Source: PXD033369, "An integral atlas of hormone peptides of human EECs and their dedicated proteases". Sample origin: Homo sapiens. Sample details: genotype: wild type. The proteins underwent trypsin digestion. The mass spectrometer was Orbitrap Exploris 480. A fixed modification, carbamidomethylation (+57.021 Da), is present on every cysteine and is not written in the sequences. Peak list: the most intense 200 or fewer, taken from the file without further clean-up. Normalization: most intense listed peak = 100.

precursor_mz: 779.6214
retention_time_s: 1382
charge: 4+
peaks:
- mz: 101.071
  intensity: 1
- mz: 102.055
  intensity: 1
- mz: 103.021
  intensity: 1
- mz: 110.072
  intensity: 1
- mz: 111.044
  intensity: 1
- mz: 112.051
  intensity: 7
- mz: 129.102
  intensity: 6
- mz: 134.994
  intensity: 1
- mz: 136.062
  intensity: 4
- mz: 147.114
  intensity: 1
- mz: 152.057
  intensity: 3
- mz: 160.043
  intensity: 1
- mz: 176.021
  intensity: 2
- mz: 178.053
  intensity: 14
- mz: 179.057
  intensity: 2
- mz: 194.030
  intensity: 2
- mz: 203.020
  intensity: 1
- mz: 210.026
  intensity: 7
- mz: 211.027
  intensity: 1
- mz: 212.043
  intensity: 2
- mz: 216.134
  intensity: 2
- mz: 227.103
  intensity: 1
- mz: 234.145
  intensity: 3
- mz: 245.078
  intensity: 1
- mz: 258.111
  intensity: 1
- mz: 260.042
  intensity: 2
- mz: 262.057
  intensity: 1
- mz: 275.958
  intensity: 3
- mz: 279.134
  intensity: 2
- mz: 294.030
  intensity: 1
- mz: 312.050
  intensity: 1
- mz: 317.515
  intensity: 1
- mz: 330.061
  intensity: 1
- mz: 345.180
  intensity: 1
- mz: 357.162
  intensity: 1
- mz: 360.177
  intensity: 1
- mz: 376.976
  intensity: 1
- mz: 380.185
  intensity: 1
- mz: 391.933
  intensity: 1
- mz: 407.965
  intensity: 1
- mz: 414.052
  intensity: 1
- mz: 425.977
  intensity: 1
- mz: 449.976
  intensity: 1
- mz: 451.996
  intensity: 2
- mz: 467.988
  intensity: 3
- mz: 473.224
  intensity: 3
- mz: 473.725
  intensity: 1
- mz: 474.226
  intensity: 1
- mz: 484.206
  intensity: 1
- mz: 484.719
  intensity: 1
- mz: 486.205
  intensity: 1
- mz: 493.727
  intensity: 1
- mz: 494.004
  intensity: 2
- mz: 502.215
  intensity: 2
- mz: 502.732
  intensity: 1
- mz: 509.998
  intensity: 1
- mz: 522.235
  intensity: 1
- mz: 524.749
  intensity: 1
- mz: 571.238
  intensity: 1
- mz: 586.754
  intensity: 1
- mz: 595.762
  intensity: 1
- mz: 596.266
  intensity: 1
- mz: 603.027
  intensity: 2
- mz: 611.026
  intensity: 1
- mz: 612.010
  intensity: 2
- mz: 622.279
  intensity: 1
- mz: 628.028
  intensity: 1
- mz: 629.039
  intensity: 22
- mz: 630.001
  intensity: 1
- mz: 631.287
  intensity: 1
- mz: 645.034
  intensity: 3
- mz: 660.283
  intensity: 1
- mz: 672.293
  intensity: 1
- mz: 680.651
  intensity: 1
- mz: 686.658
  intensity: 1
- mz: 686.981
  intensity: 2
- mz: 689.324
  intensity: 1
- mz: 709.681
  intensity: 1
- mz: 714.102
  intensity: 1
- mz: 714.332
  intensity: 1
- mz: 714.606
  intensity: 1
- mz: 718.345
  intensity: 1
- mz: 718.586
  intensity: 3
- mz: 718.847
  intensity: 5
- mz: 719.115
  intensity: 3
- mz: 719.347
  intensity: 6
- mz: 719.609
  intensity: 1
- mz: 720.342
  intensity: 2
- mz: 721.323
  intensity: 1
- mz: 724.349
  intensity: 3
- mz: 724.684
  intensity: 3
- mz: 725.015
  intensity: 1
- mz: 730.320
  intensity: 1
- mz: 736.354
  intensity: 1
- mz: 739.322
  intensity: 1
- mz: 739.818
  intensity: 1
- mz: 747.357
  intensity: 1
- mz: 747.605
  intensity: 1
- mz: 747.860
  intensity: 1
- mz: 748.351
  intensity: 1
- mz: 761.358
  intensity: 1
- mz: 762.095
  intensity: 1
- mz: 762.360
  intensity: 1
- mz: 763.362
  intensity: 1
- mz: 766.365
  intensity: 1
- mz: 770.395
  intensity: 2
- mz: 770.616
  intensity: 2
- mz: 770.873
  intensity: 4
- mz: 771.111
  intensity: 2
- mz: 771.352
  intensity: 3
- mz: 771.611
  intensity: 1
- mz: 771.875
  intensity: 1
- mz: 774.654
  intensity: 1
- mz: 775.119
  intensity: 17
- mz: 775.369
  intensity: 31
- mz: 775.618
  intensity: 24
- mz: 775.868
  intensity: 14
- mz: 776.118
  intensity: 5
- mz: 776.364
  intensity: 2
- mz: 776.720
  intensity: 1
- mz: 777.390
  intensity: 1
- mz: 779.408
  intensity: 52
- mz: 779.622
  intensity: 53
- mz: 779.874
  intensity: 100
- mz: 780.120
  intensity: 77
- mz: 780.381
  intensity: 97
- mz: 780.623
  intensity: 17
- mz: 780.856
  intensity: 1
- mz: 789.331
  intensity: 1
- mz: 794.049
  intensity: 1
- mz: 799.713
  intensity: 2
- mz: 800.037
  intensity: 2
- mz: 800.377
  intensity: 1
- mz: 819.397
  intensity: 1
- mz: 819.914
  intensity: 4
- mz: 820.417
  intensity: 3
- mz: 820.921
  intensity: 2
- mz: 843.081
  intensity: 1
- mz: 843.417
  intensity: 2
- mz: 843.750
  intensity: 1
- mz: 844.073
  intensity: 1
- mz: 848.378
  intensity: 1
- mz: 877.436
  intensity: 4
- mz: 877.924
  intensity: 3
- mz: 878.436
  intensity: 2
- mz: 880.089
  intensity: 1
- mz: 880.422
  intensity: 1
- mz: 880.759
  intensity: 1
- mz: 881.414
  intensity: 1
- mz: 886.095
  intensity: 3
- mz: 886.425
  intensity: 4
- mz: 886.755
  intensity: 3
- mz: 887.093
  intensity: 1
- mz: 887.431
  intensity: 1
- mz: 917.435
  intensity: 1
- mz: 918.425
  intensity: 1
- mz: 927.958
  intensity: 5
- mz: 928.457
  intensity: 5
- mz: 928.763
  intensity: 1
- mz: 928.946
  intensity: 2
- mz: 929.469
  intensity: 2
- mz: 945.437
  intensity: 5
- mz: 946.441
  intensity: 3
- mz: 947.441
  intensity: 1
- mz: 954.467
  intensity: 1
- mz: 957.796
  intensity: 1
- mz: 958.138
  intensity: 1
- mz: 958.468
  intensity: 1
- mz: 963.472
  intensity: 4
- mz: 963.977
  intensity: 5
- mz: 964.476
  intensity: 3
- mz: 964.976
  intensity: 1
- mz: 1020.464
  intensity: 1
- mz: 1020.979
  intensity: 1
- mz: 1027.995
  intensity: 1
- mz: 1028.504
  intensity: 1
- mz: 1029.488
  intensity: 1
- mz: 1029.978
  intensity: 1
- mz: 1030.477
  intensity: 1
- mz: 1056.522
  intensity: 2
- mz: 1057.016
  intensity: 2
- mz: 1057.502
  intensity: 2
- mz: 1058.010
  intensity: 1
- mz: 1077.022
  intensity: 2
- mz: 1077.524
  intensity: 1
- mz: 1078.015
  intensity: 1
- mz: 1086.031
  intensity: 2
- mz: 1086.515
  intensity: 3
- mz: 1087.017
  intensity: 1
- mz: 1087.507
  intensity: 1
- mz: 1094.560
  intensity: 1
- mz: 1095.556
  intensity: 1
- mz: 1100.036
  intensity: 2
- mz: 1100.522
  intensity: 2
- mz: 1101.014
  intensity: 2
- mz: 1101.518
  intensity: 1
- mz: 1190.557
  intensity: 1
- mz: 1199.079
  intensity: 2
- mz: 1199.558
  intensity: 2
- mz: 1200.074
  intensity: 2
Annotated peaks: 101.07 (imm Q) | 102.06 (a1) | 129.10 (y1-H2O) | 147.11 (y1) | 216.13 (y2-H2O) | 234.15 (y2) | 245.08 (b2) | 258.11 (GEA internal) | 345.18 (y3-H2O) | 357.16 (PMQ internal) | 360.18 (y6(2+)) | 473.22 (y8(2+)) | 473.73 (y8(2+) iso1) | 474.23 (y8(2+) iso2) | 486.21 (EPMQ internal) | 493.73 (b9-H2O(2+)) | 502.73 (b9(2+)) | 522.24 (b10-H2O(2+)) | 571.24 (b5-H2O) | 586.75 (b11-H2O(2+)) | 595.76 (b11(2+)) | 596.27 (b11(2+) iso1) | 622.28 (y5) | 631.29 (b12(2+)) | 660.28 (b6) | 686.66 (b20(3+)) | 719.35 (y6) | 724.35 (b21(3+)) | 724.68 (b21(3+) iso1) | 725.02 (b21(3+) iso2) | 730.32 (b14-H2O(2+)) | 739.32 (b14(2+)) | 739.82 (b14(2+) iso1) | 747.36 (y28(4+)) | 747.61 (y28(4+) iso1) | 747.86 (y28(4+) iso2) | 775.12 (precursor-H2O(4+)) | 775.37 (precursor-NH3(4+)) | 775.62 (precursor-NH3(4+) iso1) | 775.87 (precursor-NH3(4+) iso2) | 776.12 (precursor-NH3(4+) iso3) | 779.62 (precursor(4+)) | 779.87 (precursor(4+) iso1) | 780.12 (precursor(4+) iso2) | 789.33 (b7) | 799.71 (b23(3+)) | 819.40 (y23(3+)) | 819.91 (y15(2+)) | 820.42 (y15(2+) iso1) | 820.92 (y15(2+) iso2) | 843.08 (y24(3+)) | 843.42 (y24(3+) iso1) | 843.75 (y24(3+) iso2) | 848.38 (y7) | 877.44 (y16(2+)) | 881.41 (b17(2+)) | 886.10 (y25(3+)) | 886.43 (y25(3+) iso1) | 886.76 (y25(3+) iso2) | 887.09 (y25(3+) iso3) | 917.44 (b8) | 918.43 (b26(3+)) | 927.96 (y17(2+)) | 928.46 (y17(2+) iso1) | 945.44 (y8) | 946.44 (y8 iso1) | 947.44 (y8 iso2) | 954.47 (y18-H2O(2+)) | 957.80 (y27(3+)) | 958.14 (y27(3+) iso1) | 958.47 (y27(3+) iso2) | 963.47 (y18(2+)) | 963.98 (y18(2+) iso1) | 964.48 (y18(2+) iso2) | 964.98 (y18(2+) iso3) | 1020.46 (b20-H2O(2+)) | 1020.98 (b20-NH3(2+)) | 1028.00 (y19(2+)) | 1028.50 (y19(2+) iso1) | 1029.49 (b20(2+)) | 1056.52 (y20(2+)) | 1057.02 (y20(2+) iso1) | 1077.02 (b21-H2O(2+)) | 1077.52 (b21-H2O(2+) iso1) | 1086.03 (b21(2+)) | 1100.04 (y21(2+)) | 1190.56 (b23-NH3(2+)) | 1199.08 (b23(2+))
Interpretation: EDSKEAEKSGEATDGARPQALPEPMQESK
Confidence: 0.99
PTMs: none
Precursor mass error: +4.9 ppm
Cleavages seen: 22 of 28
Species: Homo sapiens
Observed mass: 3114.456 Da
Residues the ladder does not order: S3-K4, G15-R17, P18-A20, M25-Q26